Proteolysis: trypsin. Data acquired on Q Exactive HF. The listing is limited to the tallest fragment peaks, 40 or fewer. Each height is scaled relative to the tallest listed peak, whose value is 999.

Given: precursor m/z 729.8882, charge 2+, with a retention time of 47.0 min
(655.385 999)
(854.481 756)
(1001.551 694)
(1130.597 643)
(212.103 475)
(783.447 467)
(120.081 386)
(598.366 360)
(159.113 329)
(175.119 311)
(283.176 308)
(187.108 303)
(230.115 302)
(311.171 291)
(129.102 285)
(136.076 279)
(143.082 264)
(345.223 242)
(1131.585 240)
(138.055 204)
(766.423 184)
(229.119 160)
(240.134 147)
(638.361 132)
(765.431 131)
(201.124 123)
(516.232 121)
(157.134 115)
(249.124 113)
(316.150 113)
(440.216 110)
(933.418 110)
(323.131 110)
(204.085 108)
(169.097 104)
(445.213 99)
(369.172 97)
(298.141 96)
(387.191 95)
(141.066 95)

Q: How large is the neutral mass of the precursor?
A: That works out to 1457.762 Da: (m/z − 1.00728) × 2.

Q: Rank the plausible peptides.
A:
1. AASVEFAQGPGVGLR [very strong]

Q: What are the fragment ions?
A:
y7: 655.385
y9: 854.481
y10: 1001.551
y11: 1130.597
b3-H2O: 212.103
y8: 783.447
imm. F: 120.081
y6: 598.366
internal-SV-CO: 159.113
y1: 175.119
internal-SV: 187.108
b3: 230.115
b4-H2O: 311.171
b2: 143.082
y3: 345.223
y8-NH3: 766.423
internal-VE: 229.119
y7-NH3: 638.361
internal-VE-CO: 201.124
internal-SVE: 316.150
b5-H2O: 440.216
internal-SV-H2O: 169.097
internal-SVE-H2O: 298.141

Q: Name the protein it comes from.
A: Ubiquitin 3 binding protein But2 C-terminal domain-containing protein (AFUA_2G12680, Q4X0Q4, Aspergillus fumigatus), residues 166 to 180.

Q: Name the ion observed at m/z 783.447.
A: The annotation at m/z 783.447 is y8, which stands for the last 8 residues (QGPGVGLR), charge 1+.

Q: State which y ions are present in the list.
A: y1, y3, y6, y7, y8, y9, y10 and y11.